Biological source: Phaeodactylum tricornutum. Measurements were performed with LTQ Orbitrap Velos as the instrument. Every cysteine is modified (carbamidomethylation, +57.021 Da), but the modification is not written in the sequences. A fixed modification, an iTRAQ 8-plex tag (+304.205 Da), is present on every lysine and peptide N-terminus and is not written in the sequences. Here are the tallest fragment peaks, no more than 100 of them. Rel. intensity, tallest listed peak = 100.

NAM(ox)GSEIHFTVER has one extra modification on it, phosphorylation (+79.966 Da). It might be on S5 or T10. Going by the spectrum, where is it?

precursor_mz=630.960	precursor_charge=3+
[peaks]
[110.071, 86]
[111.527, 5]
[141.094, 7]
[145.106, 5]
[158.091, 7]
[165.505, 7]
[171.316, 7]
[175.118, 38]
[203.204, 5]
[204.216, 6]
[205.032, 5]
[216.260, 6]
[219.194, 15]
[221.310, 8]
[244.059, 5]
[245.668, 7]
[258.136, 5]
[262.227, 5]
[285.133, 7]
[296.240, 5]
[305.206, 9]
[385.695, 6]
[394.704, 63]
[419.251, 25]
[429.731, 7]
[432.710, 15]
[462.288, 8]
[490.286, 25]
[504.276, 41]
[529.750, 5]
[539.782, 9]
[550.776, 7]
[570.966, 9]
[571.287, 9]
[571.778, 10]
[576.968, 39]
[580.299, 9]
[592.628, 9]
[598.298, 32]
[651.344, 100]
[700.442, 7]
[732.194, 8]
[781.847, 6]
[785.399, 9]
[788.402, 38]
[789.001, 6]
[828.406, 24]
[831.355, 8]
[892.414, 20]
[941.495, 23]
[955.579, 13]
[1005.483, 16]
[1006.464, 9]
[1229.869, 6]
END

Compatible with y6++ at 394.704, y4+ at 504.276 and y5+ at 651.344: S5. Not compatible: T10. Site = S5; peptide = NAM(ox)GS(ph)EIHFTVER.

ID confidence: confident
Peaks accounted for: immonium H = 110.07, y1-NH3+ = 158.09, y1+ = 175.12, int(HF) = 285.13, y6++ = 394.70, b1+ = 419.25, b2+ = 490.29, y4+ = 504.28, b8-H3PO4++ = 571.78, precursor-H3PO4+++ = 598.30, y5+ = 651.34, y6+ = 788.40, b6-H3PO4+ = 892.41